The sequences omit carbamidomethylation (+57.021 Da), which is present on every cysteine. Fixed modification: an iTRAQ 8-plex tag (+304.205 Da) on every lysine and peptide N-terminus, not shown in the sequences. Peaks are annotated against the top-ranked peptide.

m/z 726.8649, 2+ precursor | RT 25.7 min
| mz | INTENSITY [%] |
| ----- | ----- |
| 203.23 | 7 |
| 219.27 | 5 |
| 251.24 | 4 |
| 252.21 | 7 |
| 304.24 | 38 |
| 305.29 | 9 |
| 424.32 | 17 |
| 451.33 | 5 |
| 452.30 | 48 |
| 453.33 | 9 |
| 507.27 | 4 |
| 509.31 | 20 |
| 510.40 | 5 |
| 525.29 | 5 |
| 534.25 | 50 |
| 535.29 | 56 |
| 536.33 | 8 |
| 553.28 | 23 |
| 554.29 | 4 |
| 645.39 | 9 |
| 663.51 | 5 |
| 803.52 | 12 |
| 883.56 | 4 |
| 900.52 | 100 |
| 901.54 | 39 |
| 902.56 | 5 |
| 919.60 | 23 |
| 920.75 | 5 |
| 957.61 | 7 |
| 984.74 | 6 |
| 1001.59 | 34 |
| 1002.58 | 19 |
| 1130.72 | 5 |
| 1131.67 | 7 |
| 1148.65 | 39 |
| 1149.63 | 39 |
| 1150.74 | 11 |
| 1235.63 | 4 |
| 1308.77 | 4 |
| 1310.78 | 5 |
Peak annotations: y2 +ER at 304.24 | y4 +TE at 534.25 | y7 +GPD at 803.52 | y8 +P at 900.52 | y9 +T at 1001.59 | b1 +F at 452.30 | b2 +T at 553.28 | b6 at 919.60 | y8-17 at 883.56 | b2-18 at 535.29 | b8-18 at 1131.67 | a1 at 424.32 | a2 at 525.29 | b1 iso1 at 453.33 | b2-18 iso1 at 536.33 | b2 iso1 at 554.29 | y8 iso1 at 901.54 | b6 iso1 at 920.75
Call: FTPGPDTEER [99%]
Chemical formula: C56[13C]7H97N16[15N]O22; Calculated mass: 1451.7199 Da; Error: -3.2 ppm; Share of listed intensity explained: 68%; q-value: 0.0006

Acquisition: Derived from Rattus rattus. Conditions of this sample: material: INS-1E insulinoma cells; strain: INS-1E. Protease: trypsin. The spectra come from LTQ Orbitrap Velos, and fragmentation was by CID. MS2 resolution: low (0.5 m/z tolerance).